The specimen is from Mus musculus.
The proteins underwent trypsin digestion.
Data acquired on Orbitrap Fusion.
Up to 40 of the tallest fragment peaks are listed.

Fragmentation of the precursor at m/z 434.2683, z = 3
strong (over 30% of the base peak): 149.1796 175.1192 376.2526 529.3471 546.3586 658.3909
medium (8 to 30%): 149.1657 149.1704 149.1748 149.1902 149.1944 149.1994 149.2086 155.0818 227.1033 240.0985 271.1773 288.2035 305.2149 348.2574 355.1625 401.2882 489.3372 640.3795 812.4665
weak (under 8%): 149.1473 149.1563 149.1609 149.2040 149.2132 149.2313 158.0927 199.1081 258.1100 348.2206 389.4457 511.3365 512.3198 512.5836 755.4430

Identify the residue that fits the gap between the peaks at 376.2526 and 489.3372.
The gap comes to 113.0846. The residue that fits is leucine or isoleucine (L/I), residue mass 113.0841.

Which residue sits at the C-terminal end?
Residue: arginine (R).

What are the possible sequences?
[TMTpro]-ALGPEQLLR (confidence 99%)

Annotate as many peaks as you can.
175.12 [y1], 288.20 [y2], 401.29 [y3], 529.35 [y4], 658.39 [y5], 755.44 [y6], 812.47 [y7], 376.25 [b1], 489.34 [b2], 546.36 [b3], 158.09 [y1-NH3], 271.18 [y2-NH3], 511.34 [y4-H2O], 512.32 [y4-NH3], 640.38 [y5-H2O], 348.26 [a1], 155.08 [GP internal], 199.11 [PE-CO internal], 227.10 [PE internal], 240.10 [EQ-H2O internal], 258.11 [EQ internal], 355.16 [PEQ internal], 305.21 [whole tag]

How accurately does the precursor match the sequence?
That is an error of -0.3 ppm, since the calculated m/z is 434.2685.